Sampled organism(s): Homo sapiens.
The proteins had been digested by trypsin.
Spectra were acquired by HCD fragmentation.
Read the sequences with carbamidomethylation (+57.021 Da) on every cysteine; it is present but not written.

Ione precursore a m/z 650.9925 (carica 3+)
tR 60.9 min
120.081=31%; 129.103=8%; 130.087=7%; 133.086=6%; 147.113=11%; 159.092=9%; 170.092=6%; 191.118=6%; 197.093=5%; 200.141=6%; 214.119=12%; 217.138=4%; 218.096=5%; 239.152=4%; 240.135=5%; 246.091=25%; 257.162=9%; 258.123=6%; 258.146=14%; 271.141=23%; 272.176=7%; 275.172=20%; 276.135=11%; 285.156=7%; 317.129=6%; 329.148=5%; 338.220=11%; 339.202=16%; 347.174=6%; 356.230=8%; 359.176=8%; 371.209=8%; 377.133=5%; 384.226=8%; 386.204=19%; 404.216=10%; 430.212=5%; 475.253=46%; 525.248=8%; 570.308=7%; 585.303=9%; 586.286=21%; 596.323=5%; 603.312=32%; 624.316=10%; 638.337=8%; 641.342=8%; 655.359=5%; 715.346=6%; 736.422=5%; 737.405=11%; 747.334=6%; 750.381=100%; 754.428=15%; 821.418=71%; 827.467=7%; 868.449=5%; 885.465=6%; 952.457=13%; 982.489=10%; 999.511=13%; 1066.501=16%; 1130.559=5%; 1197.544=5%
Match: VNGIWALMNMAFQAEQK
Certainty: near certain
Modifications: none; Formula: C87H135N23O24S2; Monoisotopic mass: 1949.9492 Da; Precursor error: +3.3 ppm; Protein: Armadillo repeat-containing protein 8 (ARMC8, Q8IUR7); Measured neutral mass: 1949.956 Da; Order not shown by the fragments: V1-N2
Peak annotations:
imm(F)	120.081
y1-H2O	129.103
y1-NH3	130.087
y1	147.113
imm(W)	159.092
b2-NH3	197.093
b2	214.119
int MN-CO	218.096
int MN	246.091
y2-H2O	257.162
int WA	258.123
y2-NH3	258.146
b3	271.141
y2	275.172
int FQ	276.135
int NGI	285.156
int NMA	317.129
int QAE	329.148
int AFQ	347.174
a4	356.230
int LMN	359.176
int IWA	371.209
int MNM	377.133
b4	384.226
y3-H2O	386.204
y3	404.216
int ALMN	430.212
y4	475.253
b5	570.308
y5-H2O	585.303
y5-NH3	586.286
y5	603.312
b6-NH3	624.316
b6	641.342
b7-H2O	736.422
b7-NH3	737.405
y6	750.381
b7	754.428
y7	821.418
b8-NH3	868.449
b8	885.465
y8	952.457
b9-NH3	982.489
b9	999.511
y9	1066.501
b10	1130.559
y10	1197.544